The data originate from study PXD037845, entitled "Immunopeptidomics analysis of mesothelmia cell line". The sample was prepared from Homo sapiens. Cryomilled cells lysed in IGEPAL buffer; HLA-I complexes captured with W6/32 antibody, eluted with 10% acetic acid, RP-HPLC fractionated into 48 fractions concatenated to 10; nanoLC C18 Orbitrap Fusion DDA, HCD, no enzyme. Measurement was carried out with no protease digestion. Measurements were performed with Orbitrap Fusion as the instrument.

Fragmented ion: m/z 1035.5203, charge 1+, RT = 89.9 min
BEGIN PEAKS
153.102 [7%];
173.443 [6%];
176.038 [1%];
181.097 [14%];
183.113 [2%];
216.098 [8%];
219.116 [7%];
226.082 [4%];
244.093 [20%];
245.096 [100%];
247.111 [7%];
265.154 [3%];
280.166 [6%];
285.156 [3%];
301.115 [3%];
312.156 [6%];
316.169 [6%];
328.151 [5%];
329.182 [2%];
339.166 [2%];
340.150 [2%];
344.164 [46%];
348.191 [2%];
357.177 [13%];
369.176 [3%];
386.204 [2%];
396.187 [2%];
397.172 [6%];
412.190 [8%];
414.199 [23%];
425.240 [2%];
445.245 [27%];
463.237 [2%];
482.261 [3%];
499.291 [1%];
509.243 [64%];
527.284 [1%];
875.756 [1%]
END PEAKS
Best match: NEIGIPM[+15.9949]VF
Reliability: 0.99
Theoretical neutral mass: 1034.5107 Da | Share of listed intensity explained: 54% | Cleavages seen: 6 of 8 | Source protein: DNA-directed RNA polymerase I subunit RPA1 (POLR1A, O95602) | Location: 454-462 | Organism: Homo sapiens | Precursor neutral mass: 1034.513 Da
Peak identities: 265.154: y2 | 412.190: y3 | 509.243: y4 | 244.093: b2 | 357.177: b3 | 414.199: b4 | 527.284: b5 | 348.191: y3-CH4SO | 445.245: y4-CH4SO | 396.187: b4-H2O | 397.172: b4-NH3 | 216.098: a2 | 329.182: a3 | 386.204: a4 | 499.291: a5 | 344.164: int PM[+15.9949]V